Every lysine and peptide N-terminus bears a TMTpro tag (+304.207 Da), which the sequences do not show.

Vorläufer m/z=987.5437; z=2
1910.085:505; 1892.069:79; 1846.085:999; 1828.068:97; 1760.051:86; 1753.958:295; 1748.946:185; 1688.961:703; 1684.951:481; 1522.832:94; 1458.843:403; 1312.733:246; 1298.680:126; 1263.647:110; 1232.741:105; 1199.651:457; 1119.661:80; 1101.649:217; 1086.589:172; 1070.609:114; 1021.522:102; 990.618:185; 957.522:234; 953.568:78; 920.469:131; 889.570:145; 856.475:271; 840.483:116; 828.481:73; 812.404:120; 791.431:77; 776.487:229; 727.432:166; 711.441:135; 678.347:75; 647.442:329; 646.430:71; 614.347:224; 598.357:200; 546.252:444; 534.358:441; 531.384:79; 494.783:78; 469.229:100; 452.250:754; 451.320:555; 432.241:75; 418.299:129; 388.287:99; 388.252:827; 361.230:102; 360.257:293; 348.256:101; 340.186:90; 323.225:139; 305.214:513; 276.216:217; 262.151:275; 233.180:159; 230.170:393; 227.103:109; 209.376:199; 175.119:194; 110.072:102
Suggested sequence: M[+15.9949]PELETLEIM[+15.9949]K
Assignment confidence: 99%
Next best: none in contention
Modified residues: oxidation on M1 and oxidation on M10
Formula: C74[13C]14H150N14[15N]4O27S2
Precursor error: +0.9 ppm
Bond coverage: 9 of 10
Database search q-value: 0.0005
Neutral mass: 1973.073 Da
Ions assigned: 451.32 [y1] | 598.36 [y2] | 711.44 [y3] | 840.48 [y4] | 953.57 [y5] | 1522.83 [y10] | 452.25 [b1] | 678.35 [b3] | 791.43 [b4] | 920.47 [b5] | 1021.52 [b6] | 1263.65 [b8] | 534.36 [y2-CH4SO] | 647.44 [y3-CH4SO] | 776.49 [y4-CH4SO] | 889.57 [y5-CH4SO] | 990.62 [y6-CH4SO] | 1119.66 [y7-CH4SO] | 1232.74 [y8-CH4SO] | 1458.84 [y10-CH4SO] | 614.35 [b3-CH4SO] | 727.43 [b4-CH4SO] | 856.48 [b5-CH4SO] | 957.52 [b6-CH4SO] | 1070.61 [b7-CH4SO] | 1199.65 [b8-CH4SO] | 1312.73 [b9-CH4SO] | 305.21 [cleaved tag]

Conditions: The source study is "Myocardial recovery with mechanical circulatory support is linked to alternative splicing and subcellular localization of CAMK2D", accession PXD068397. The sample comes from Homo sapiens. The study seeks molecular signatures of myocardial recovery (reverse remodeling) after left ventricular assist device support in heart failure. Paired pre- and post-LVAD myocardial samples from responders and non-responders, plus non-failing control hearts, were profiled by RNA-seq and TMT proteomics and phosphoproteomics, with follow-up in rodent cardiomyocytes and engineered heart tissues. Proteolytic enzyme: trypsin. Acquisition was done on Q Exactive HF-X. Processing: isotope clusters collapsed and converted to charge 1; other peaks left as measured.